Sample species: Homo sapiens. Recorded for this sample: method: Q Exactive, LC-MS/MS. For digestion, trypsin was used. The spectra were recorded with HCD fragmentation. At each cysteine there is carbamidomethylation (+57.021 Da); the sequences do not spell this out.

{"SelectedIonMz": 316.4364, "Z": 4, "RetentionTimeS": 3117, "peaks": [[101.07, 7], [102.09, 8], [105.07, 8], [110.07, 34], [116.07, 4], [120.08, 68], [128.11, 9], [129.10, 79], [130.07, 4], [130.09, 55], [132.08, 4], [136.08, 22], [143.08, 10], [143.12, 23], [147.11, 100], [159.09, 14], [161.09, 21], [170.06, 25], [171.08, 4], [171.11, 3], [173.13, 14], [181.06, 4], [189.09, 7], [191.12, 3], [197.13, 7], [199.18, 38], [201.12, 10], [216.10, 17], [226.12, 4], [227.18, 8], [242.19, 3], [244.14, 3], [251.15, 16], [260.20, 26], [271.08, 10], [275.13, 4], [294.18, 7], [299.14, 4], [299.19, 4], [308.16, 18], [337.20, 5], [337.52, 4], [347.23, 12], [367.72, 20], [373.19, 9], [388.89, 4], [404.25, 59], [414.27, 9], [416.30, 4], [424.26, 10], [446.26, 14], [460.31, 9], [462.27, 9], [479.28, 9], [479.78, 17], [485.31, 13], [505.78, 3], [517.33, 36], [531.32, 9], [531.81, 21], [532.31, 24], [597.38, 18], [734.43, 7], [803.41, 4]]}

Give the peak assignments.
{"y1 +K": 147.11, "y2 +I": 260.20, "y3 +S": 347.23, "y4 +L": 460.31, "y5 +H": 597.38, "y5^2": 299.19, "y6 +H": 734.43, "y6^2": 367.72, "y7^2 +L": 424.26, "y9^2 +SQ": 531.81, "b2 +VT": 201.12, "b7": 803.41, "y1-H2O": 129.10, "y1-NH3": 130.09, "y2-H2O": 242.19, "y8-H2O^2": 479.28, "y8-NH3^2": 479.78, "a2": 173.13, "immonium Q": 101.07, "immonium H": 110.07, "y9^2 13C": 532.31}

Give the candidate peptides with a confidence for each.
VTSQLHHLSIK (99%)

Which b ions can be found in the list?
b2 and b7.